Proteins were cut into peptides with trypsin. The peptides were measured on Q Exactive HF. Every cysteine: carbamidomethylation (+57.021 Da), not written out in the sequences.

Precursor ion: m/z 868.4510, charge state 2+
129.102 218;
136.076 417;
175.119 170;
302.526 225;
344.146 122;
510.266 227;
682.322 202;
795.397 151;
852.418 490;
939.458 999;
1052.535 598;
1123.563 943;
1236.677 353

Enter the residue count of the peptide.
Length: 17 residues.

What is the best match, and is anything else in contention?
GVDDLLALSGIGDYTAR, secure

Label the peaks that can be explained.
129.102	a2+
136.076	immonium Y
175.119	y1+
344.146	int(DDL)
510.266	y4+
682.322	y6+
795.397	y7+
852.418	y8+
939.458	y9+
1052.535	y10+
1123.563	y11+

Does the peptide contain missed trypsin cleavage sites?
Zero missed sites.